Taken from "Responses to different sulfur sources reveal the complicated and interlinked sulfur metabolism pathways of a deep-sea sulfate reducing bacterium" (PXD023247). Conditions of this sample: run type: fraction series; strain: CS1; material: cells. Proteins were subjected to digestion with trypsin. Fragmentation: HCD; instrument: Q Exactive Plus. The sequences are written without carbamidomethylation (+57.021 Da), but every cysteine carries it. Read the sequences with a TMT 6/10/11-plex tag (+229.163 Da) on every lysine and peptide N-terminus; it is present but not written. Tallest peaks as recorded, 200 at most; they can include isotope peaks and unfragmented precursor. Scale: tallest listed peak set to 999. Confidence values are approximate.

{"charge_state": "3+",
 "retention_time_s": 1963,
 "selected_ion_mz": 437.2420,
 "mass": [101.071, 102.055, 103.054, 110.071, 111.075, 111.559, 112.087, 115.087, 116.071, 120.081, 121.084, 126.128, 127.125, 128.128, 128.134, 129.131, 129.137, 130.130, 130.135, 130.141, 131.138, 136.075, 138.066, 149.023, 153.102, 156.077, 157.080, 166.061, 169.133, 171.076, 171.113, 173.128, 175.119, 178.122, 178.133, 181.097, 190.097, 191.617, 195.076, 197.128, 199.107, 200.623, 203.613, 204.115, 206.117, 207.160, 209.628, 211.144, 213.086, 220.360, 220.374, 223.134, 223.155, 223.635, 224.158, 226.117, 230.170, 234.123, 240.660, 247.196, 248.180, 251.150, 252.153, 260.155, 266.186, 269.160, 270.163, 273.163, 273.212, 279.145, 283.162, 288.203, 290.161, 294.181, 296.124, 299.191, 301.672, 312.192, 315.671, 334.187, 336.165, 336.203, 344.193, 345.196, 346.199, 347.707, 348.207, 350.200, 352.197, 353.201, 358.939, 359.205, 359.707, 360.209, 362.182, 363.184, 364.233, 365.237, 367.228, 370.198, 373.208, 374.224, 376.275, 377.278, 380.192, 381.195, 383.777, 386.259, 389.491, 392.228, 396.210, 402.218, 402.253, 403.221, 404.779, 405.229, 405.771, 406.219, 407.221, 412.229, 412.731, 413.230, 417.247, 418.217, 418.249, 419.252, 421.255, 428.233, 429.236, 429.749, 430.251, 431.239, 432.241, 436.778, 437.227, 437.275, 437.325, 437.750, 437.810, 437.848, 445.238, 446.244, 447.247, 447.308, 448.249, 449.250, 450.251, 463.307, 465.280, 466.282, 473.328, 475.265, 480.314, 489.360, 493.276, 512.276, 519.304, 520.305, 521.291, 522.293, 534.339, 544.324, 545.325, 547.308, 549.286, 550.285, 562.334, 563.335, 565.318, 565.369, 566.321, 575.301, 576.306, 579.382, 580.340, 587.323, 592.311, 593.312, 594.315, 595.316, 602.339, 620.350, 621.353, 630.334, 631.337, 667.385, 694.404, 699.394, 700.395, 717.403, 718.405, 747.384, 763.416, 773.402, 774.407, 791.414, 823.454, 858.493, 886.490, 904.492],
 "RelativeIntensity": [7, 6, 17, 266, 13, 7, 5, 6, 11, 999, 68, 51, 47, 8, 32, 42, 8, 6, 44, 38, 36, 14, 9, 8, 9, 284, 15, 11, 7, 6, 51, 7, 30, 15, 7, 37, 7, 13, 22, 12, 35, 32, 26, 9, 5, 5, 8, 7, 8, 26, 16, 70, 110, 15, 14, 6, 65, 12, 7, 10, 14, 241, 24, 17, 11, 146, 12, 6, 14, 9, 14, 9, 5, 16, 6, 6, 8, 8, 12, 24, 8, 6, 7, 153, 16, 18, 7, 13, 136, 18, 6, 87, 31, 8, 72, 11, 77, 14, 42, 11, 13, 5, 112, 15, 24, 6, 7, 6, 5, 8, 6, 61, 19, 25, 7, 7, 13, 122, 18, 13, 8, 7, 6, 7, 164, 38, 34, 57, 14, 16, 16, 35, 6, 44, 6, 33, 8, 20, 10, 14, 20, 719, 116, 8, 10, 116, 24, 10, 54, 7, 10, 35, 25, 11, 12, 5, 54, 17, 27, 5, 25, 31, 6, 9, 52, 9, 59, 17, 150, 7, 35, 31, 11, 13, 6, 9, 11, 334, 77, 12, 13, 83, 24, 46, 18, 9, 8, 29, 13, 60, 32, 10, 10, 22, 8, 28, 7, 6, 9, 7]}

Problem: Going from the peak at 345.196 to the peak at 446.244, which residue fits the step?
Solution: The gap amounts to 101.048; the matching residue is threonine (T) at residue mass 101.048.

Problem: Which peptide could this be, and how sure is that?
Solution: DTFPTIHIH
ID confidence: almost certain

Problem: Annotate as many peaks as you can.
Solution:
ion	m/z
immonium F	120.081
b_2	446.244
b_3	593.312
y_1	156.077
immonium H	110.071
y_2-H2O	251.150
a_2	418.249
b_1	345.196
a_3	565.318
y_2	269.160
internal TIH	352.197
y_3	406.219
internal PTIH	449.250
b_2 M+1	447.247
y_6(2+)	359.205
y_5	620.350
b_3 M+1	594.315
internal IHI	364.233
immonium F M+1	121.084
intact tag	230.170
y_6	717.403
internal PTIHI	562.334
b_2-H2O	428.233
internal TIHI	465.280
y_4	519.304
reporter	126.128
internal PT-CO	171.113
reporter	127.125
reporter	130.135
reporter	129.131
reporter	130.141
a_2 M+1	419.252
internal PT-H2O	181.097
reporter	131.138
internal PT	199.107
p-H2O(3+)	431.239
a_3 M+1	566.321
y_6 M+1	718.405
reporter	128.134
y_6(2+) M+1	359.707
b_3-H2O	575.301
y_6-H2O	699.394
b_5	791.414
y_3(2+)	203.613
y_2-H2O M+1	252.153
internal TIH-H2O	334.187
y_5 M+1	621.353
internal PTIH M+1	450.251
b_5-H2O	773.402
internal TIH M+1	353.201
y_3 M+1	407.221
internal PTIHI M+1	563.335
y_4(2+)	260.155
y_4 M+1	520.305
internal PTI-H2O	294.181
b_1 M+1	346.199
y_1 M+1	157.080
internal IHI M+1	365.237
b_2-H2O M+1	429.236
y_6-H2O M+1	700.395
y_6-H2O(2+)	350.200
immonium H M+1	111.075
y_5-H2O	602.339
y_2 M+1	270.163
b_3 M+2	595.316
b_3-H2O M+1	576.306
a_5	763.416
b_2 M+2	448.249
b_6-H2O	886.490
y_1-H2O	138.066
y_3(2+) M+1	204.115
y_5-H2O(2+)	301.672
reporter	128.128
b_5-H2O M+1	774.407
reporter	129.137
internal PTI	312.192
y_6(2+) M+2	360.209
internal TIHI M+1	466.282
b_6	904.492
reporter	130.130
b_7-H2O(2+)	512.276